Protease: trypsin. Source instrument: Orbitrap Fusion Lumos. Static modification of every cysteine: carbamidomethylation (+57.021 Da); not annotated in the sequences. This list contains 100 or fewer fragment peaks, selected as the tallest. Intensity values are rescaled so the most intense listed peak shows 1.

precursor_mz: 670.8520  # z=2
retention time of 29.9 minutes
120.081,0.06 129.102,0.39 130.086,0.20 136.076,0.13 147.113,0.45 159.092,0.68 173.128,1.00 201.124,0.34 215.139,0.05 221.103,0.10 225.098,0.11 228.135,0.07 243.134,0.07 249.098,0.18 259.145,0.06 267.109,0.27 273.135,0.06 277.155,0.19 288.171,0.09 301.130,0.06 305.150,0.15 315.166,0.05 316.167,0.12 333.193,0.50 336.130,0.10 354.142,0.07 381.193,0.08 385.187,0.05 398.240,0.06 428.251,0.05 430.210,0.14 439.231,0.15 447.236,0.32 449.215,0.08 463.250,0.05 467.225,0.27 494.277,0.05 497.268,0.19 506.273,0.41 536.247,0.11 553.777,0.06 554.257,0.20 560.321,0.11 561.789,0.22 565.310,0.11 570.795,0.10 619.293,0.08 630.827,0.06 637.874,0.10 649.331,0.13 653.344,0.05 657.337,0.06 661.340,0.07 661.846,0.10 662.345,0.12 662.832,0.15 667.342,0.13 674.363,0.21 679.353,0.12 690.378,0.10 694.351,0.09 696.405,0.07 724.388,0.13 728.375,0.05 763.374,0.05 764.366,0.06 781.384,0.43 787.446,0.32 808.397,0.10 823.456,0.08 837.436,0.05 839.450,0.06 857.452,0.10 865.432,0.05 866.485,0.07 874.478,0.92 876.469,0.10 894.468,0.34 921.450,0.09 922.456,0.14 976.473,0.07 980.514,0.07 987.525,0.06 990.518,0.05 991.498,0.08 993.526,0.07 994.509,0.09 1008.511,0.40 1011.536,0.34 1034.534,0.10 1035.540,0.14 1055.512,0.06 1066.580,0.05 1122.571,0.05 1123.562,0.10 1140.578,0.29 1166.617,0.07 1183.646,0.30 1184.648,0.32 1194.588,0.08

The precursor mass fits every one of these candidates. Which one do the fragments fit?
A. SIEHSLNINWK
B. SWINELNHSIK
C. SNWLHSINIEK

Answer: A
Ion matches (b and y): 19 for A, 2 for B and 2 for C.

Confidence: 99%
Annotation: 173.128 = a2; 874.478 = y7; 159.092 = imm(W); 333.193 = y2; 147.113 = y1; 781.384 = b7; 506.273 = y8(2+); 1008.511 = b9; 129.102 = y1-H2O; 1011.536 = y8; 201.124 = b2; 894.468 = b8; 447.236 = y3; 787.446 = y6; 1140.578 = y9; 267.109 = internal EH; 467.225 = b4; 561.789 = y9-H2O(2+); 674.363 = y5; 130.086 = y1-NH3; 554.257 = b5; 497.268 = y8-H2O(2+); 249.098 = internal EH-H2O; 439.231 = a4; 430.210 = y3-NH3; 649.331 = b6-H2O; 667.342 = b6; 662.345 = precursor-NH3(2+); 316.167 = y2-NH3; 536.247 = b5-H2O; 560.321 = y4; 225.098 = internal HS; 570.795 = y9(2+); 336.130 = internal EHS-H2O; 857.452 = y7-NH3; 1123.562 = y9-NH3; 661.846 = precursor-H2O(2+); 994.509 = y8-NH3; 1194.588 = b10; 449.215 = b4-H2O; 228.135 = internal LN; 980.514 = a9; 354.142 = internal EHS; 243.134 = internal IE; 993.526 = y8-H2O; 301.130 = internal NW; 273.135 = internal NW-CO; 657.337 = y5-NH3; 315.166 = internal SLN; 215.139 = internal IE-CO; 1122.571 = y9-H2O; 428.251 = internal SLNI; 763.374 = b7-H2O